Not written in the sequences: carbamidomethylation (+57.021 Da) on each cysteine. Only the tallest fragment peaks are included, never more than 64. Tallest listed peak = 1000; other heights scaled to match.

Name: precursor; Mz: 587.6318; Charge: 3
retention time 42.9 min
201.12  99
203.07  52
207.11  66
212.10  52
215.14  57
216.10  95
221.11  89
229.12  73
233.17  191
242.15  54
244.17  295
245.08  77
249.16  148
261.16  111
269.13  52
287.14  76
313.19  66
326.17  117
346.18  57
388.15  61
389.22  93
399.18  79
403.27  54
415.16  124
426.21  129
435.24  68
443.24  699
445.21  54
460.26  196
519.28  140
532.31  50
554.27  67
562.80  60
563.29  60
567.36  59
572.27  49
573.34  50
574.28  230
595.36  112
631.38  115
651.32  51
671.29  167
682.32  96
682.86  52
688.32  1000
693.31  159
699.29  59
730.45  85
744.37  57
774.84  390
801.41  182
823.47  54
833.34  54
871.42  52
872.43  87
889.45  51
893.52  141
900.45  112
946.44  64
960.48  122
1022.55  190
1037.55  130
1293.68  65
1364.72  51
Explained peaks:
ion	m/z
y3 +NGR	346.18
y4 +P	443.24
y5 +M	574.28
y6 +N	688.32
y7 +I	801.41
y8 +A	872.43
y12²⁺	651.32
b2 +FL	261.16
b3 +Q	389.22
b4 +A	460.26
b5 +I	573.34
b8 +DSN	889.45
b9 +A	960.48
y4-NH3	426.21
y6-NH3	671.29
b8-H2O	871.42
a2	233.17
int(ID-CO)	201.12
int(DS)	203.07
int(PN)	212.10
int(ID)	229.12
int(LQ)	242.15
int(PNG)	269.13
int(LQA)	313.19
int(DSNA)	388.15
Best candidate: FLQAIDSNAINMPNGR 99%
Elemental formula: C75H121N23O24S | Explained intensity: 51% | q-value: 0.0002 | Neutral mass: 1759.874 Da

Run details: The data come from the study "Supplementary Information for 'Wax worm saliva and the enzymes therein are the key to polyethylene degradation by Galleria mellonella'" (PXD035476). Sample from Galleria mellonella. The study asks whether wax worm (Galleria mellonella larva) saliva and its enzymes oxidize and depolymerize polyethylene. Saliva proteins were profiled by shotgun proteomics, and fractions from size exclusion and ion exchange chromatography were analysed to narrow down candidate oxidases. The digest was prepared with trypsin. Acquired on Q Exactive HF.